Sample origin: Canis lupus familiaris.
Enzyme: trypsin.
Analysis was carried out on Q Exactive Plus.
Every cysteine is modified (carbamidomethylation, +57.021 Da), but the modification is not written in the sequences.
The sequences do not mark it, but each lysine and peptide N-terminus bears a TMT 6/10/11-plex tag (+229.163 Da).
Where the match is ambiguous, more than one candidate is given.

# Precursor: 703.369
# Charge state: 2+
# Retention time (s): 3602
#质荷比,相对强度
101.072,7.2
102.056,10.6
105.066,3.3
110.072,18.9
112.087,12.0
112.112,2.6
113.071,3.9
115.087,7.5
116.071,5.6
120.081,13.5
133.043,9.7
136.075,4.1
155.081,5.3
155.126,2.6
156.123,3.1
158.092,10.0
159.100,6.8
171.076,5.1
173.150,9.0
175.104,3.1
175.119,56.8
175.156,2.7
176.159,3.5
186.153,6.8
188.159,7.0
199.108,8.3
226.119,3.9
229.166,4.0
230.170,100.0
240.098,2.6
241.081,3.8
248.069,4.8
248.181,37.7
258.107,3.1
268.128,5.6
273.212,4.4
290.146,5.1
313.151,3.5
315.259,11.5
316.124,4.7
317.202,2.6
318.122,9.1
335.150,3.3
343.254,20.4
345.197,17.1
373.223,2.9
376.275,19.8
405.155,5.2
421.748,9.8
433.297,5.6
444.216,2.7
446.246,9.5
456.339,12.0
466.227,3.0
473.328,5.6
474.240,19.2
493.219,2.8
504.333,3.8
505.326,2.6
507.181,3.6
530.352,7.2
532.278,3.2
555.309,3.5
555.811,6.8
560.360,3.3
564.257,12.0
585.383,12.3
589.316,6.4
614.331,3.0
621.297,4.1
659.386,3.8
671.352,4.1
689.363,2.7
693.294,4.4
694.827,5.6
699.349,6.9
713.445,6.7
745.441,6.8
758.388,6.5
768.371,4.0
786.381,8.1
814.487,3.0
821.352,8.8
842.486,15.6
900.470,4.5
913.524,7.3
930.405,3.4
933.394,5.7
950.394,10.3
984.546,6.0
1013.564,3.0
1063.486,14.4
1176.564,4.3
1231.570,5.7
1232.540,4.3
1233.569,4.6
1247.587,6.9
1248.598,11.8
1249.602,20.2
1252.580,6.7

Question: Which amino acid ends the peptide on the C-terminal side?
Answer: That is arginine (R).

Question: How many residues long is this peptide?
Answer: 10 residues.

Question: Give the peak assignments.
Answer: 101.072 (immonium Q), 102.056 (immonium E), 112.087 (immonium R-NH3), 133.043 (immonium C(cam)), 158.092 (y1-NH3), 175.119 (y1), 230.170 (tag ion), 315.259 (a1), 318.122 (y2-NH3), 335.150 (y2), 343.254 (b1), 405.155 (y3-NH3), 456.339 (b2), 493.219 (y4), 564.257 (y5), 585.383 (b3), 693.294 (y6), 713.445 (b4), 814.487 (a5), 821.352 (y7), 842.486 (b5), 913.524 (b6), 950.394 (y8), 984.546 (b7), 1063.486 (y9)

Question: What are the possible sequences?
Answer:
#1 LLEQEAASCR, 0.99

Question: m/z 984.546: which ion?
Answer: The signal at m/z 984.546 corresponds to b7, namely the first 7 residues (LLEQEAA), charge 1+.

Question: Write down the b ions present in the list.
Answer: b1, b2, b3, b4, b5, b6 and b7.

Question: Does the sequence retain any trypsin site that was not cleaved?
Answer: None present.

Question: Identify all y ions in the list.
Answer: y1, y2, y4, y5, y6, y7, y8 and y9.